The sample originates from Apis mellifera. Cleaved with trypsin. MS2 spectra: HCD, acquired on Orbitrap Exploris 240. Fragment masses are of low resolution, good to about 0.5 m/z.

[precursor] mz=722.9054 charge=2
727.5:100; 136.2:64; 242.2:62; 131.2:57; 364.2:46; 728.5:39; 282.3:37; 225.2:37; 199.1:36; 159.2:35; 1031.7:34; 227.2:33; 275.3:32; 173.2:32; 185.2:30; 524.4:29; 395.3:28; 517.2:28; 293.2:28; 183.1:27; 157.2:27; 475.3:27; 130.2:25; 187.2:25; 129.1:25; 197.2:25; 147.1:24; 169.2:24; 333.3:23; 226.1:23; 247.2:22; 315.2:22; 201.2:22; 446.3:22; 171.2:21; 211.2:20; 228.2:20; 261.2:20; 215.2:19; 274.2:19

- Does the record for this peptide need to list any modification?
  The answer is no.

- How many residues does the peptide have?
  The peptide has 13 residues.

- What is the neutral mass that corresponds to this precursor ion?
  First m/z − 1.00728, then × 2: 1443.796 Da.

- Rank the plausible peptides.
  IQYEAIPLALEGK
Est. probability: 99%
Runners-up: n/a

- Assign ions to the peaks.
  y1-H2O 129.1
y1-NH3 130.2
imm. Y 136.2
y1 147.1
y2-NH3 187.2
b2-NH3 225.2
b2 242.2
y3-H2O 315.2
y3 333.3
y7 2+ 364.2
y4 446.3
y5 or b4-NH3 517.2
y7 727.5
y7 M+1 728.5